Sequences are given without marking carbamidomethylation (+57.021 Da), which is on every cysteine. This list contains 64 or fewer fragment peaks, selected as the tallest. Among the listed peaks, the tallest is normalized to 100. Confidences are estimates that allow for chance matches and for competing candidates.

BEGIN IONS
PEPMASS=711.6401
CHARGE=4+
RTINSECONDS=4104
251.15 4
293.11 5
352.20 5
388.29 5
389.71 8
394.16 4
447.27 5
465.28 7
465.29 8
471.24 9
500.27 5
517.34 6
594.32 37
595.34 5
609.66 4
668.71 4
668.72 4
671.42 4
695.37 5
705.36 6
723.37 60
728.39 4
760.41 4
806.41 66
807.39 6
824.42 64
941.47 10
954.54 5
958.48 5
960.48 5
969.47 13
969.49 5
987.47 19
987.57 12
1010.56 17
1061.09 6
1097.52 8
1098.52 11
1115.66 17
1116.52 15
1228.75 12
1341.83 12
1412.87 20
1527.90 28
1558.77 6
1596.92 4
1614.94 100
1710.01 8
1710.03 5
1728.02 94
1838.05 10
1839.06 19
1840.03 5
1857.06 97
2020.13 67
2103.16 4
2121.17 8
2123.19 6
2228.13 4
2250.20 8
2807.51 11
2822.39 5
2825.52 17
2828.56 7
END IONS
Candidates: {"HLTLEETYELSDALLKEDLLEIKK": "tentative", "HLTLEETYELSDAILKEDLLEIKK": "tentative"}
I/L variants: identical fragment masses.
Precursor neutral mass: 2842.531 Da
Fragment assignments for the first candidate:
mz,ion
388.29,y3
517.34,y4
987.57,y8
1115.66,y9
1228.75,y10
1341.83,y11
671.42,y11^2
1412.87,y12
1527.90,y13
1614.94,y14
1728.02,y15
1857.06,y16
2020.13,y17
1010.56,y17^2
2121.17,y18
1061.09,y18^2
2250.20,y19
251.15,b2
352.20,b3
465.29,b4
594.32,b5
723.37,b6
824.42,b7
987.47,b8
1116.52,b9
1596.92,y14-H2O
1710.01,y15-H2O
1839.06,y16-H2O
1840.03,y16-NH3
2103.16,y18-H2O
447.27,b4-H2O
705.36,b6-H2O
806.41,b7-H2O
969.47,b8-H2O
1098.52,b9-H2O
695.37,a6
293.11,internal-YE
394.16,internal-ETY
471.24,internal-EDLL

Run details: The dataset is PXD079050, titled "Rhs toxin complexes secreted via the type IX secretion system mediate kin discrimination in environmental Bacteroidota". Sample species: Chryseobacterium nematophagum. Conditions of this sample: material: culture supernatant (secreted proteins); time: overnight culture; extract: TCA precipitation. Proteins were subjected to digestion with trypsin. For these measurements the instrument was timsTOF HT.